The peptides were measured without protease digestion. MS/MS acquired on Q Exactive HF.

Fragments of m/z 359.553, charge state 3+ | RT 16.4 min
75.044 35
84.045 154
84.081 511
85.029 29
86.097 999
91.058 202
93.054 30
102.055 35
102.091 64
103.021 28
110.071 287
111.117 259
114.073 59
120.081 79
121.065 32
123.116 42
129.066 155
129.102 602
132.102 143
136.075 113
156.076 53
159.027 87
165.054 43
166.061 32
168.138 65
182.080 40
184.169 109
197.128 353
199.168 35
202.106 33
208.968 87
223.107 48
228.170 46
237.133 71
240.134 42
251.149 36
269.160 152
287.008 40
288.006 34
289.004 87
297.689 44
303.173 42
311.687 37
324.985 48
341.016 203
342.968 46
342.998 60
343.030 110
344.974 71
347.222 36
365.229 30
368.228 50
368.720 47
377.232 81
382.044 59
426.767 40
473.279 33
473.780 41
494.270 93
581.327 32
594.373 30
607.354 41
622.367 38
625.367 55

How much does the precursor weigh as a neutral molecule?
Neutral mass = 3 × (m/z − 1.00728) = 1075.637 Da.

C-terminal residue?
Leucine or isoleucine (L/I)

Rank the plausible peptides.
[Gln->pyro-Glu]-QIVKEKVHL
P(correct): 0.99

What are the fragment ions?
84.045 a1, 84.081 immonium K-NH3, 86.097 immonium L/I, 102.055 immonium E, 110.071 immonium H, 132.102 y1, 197.128 a2, 251.149 y2-H2O, 269.160 y2, 365.229 internal-KVH, 368.228 y3, 368.720 y6-NH3++, 377.232 y6++, 426.767 y7++, 473.279 b8++, 494.270 internal-EKVH, 581.327 b5, 607.354 y5-H2O, 625.367 y5